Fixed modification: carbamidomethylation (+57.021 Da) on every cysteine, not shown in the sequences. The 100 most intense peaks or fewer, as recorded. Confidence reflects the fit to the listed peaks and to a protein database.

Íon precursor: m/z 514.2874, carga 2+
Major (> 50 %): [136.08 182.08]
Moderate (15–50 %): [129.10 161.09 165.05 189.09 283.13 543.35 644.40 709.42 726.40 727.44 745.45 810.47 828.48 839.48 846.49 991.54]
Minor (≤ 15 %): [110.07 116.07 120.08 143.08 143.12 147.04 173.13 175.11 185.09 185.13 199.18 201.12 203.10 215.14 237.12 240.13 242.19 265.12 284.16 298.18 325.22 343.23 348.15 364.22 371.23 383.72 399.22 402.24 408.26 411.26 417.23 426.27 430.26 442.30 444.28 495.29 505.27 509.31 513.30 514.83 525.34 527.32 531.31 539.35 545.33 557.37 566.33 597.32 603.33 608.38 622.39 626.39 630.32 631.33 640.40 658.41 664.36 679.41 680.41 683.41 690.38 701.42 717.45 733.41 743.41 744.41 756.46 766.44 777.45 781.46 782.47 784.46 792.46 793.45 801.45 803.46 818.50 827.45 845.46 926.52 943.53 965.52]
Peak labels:
182.08 y1
283.13 y2
726.40 y6
839.48 y7
926.52 y8
189.09 b2
430.26 b4
543.35 b5
644.40 b6
745.45 b7
846.49 b8
265.12 y2-H2O
284.16 b3-H2O
525.34 b5-H2O
626.39 b6-H2O
727.44 b7-H2O
364.22 b7-H2O^2
828.48 b8-H2O
161.09 a2
717.45 a7
818.50 a8
173.13 int SI-CO
175.11 int TT-CO
185.09 int TT-H2O
201.12 int SI
203.10 int TT
215.14 int LT
242.19 int IK
325.22 int KLT-H2O
343.23 int KLT
417.23 int LTTT
442.30 int SIKL
444.28 int KLTT
136.08 imm(Y)
Hits:
#1 TSIKLTTTY | very high
Modifications: none
Elemental formula: C46H78N10O16
Mass error: +0.5 ppm
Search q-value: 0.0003
From protein: HMG domain-containing protein 3 (HMGXB3, Q12766)
Residues: 299-307
Observed mass: 1026.560 Da
Residues the ladder does not order: none

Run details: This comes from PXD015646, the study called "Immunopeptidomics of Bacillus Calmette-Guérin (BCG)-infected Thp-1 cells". Sample details: organism: Homo sapiens infected with Mycobacterium bovis BCG; strain: THP-1; material: macrophage-like cells (PMA-differentiated); treatment: infection with BCG-GFP; extract: HLA class I-bound peptides (W6/32 immunoprecipitation); fraction: pooled odd HPLC fractions. Keep in mind that nobody digested this sample with a protease before measuring it. The instrument in this experiment was Orbitrap Fusion Lumos.